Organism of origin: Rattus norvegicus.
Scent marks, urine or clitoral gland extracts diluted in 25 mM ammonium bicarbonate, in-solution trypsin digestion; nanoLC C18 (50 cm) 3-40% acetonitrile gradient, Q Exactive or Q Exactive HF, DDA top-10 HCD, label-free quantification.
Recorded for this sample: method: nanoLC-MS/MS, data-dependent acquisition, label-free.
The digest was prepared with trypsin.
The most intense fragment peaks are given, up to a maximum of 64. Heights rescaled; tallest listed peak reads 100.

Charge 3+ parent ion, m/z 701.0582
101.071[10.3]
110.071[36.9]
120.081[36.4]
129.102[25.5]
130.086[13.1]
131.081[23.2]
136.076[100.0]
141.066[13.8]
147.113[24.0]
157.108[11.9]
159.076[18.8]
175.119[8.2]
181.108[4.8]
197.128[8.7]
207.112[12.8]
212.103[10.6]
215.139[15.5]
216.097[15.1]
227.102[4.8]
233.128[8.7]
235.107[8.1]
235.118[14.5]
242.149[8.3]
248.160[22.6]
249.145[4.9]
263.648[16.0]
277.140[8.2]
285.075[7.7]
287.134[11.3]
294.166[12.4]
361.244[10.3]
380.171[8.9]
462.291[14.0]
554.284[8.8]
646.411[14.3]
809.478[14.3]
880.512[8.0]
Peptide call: ASAGLLGAHASAITAYALTLTK - highly likely
Mods: none | Elemental formula: C94H157N25O29 | Error: -2.4 ppm | Backbone bonds with an ion: 9 of 21 | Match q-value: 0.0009 | Observed mass: 2100.153 Da
Peak assignments:
  110.071 immonium H
  129.102 y1-H2O
  130.086 y1-NH3
  131.081 a2
  136.076 immonium Y
  141.066 b2-H2O
  147.113 y1
  159.076 b2
  197.128 internal IT-H2O
  207.112 internal AY-CO
  212.103 b3-H2O
  215.139 internal IT
  216.097 internal SAG
  235.107 internal AY
  242.149 internal AGL
  248.160 y2
  287.134 b4
  361.244 y3
  462.291 y4
  646.411 y6
  809.478 y7
  880.512 y8